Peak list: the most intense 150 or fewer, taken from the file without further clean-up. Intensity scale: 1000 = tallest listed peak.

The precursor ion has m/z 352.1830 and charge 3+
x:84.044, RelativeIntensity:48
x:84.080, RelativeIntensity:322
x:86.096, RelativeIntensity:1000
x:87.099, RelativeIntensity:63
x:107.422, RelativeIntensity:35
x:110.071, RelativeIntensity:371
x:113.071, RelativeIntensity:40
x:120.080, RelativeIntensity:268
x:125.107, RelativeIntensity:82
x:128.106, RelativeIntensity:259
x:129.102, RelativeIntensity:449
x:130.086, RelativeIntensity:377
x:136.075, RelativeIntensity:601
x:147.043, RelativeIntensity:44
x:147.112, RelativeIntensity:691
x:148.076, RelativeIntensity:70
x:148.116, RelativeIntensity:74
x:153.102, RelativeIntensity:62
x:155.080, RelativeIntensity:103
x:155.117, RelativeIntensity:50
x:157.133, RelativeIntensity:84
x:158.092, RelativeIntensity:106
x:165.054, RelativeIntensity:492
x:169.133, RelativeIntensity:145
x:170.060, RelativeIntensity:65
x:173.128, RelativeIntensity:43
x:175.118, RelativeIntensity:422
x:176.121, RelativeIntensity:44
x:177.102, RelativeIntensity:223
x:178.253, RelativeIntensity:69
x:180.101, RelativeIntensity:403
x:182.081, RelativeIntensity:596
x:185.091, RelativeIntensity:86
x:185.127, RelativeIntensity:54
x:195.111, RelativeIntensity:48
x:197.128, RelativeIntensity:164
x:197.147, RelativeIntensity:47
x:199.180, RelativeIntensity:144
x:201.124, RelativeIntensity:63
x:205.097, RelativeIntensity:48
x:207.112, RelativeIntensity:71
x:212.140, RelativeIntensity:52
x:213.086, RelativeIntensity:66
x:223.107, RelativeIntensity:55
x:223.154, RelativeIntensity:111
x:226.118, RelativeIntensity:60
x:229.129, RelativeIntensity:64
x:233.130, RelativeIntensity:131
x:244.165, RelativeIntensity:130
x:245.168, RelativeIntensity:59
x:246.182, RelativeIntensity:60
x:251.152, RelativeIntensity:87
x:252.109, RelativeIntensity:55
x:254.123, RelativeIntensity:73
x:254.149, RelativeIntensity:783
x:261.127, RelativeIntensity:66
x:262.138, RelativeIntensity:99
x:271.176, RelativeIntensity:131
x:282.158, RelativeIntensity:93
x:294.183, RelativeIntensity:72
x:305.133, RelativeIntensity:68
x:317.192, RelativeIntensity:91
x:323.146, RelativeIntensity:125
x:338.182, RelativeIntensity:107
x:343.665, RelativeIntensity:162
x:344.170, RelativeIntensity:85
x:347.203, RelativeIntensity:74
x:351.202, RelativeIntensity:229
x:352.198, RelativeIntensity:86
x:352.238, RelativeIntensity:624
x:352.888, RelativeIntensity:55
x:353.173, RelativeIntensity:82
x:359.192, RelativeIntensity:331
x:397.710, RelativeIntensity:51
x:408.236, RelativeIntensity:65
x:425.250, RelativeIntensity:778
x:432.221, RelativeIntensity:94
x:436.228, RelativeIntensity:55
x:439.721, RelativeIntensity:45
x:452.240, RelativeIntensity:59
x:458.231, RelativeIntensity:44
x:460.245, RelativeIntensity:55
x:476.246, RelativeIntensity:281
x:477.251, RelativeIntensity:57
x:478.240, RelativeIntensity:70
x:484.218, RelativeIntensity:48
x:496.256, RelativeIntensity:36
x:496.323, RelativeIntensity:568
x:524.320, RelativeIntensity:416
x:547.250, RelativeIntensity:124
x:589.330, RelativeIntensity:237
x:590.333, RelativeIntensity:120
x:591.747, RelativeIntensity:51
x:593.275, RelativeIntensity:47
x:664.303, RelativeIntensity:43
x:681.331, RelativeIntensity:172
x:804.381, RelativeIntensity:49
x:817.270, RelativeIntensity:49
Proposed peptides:
#1 IM[Oxidation]LANHPDK - secure, 99%
PTMs: oxidation on M2; Elemental formula: C45H75N13O14S; Calculated monoisotopic mass: 1053.5277 Da
Annotation:
- Imm-L/I, 86.096
- y1, 147.112
- y1-H2O, 129.102
- y3 2+, 180.101
- y1-NH3, 130.086
- Imm-H, 110.071
- y3, 359.192
- Imm-K-NH3, 84.080
- y6, 681.331
- b2-CH4SO, 197.128
- a2, 233.130
- internal ANH, 323.146
- y2, 262.138
- y1 isotope, 148.116
- y4-H2O, 478.240
- b2, 261.127
- Imm-L/I isotope, 87.099
- internal LANH, 436.228
- y7 2+, 397.710
- y5-NH3, 593.275
- y6-NH3, 664.303
- y4, 496.256

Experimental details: Recorded for this sample: organism: Saccharomyces cerevisiae. Cleavage enzyme: trypsin. These are HCD spectra.